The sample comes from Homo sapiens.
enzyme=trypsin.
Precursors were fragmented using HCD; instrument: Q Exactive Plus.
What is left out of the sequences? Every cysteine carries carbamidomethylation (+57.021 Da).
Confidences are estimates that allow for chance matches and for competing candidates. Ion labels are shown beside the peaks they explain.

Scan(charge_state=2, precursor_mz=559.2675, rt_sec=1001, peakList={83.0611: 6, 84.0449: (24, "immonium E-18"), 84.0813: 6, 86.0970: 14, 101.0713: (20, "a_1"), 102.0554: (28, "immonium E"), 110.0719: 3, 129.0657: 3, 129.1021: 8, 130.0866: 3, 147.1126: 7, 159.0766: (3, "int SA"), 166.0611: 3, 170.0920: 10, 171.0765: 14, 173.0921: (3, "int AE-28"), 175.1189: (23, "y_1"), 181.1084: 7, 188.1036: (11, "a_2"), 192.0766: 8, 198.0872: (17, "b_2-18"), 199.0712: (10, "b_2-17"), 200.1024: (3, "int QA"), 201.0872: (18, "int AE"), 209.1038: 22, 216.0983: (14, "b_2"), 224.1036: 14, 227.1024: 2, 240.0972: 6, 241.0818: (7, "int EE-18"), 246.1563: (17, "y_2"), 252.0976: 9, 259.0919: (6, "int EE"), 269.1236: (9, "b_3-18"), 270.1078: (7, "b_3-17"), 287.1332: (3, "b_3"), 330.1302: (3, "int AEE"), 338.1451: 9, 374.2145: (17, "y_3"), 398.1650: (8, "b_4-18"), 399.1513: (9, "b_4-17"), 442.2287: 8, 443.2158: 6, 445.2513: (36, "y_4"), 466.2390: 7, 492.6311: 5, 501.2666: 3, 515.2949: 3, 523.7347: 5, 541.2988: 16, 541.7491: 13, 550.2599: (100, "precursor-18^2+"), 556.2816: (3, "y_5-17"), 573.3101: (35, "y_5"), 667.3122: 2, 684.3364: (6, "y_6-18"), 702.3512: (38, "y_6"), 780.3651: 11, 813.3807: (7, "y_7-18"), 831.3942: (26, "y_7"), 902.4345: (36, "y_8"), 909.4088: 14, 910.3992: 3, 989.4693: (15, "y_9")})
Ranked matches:
  QSAEEQAQAR (confidence 0.99)
Mods: none
Formula: C43H72N16O19
Cleavages seen: 9 of 9
Protein's organism: Homo sapiens
Observed mass: 1116.520 Da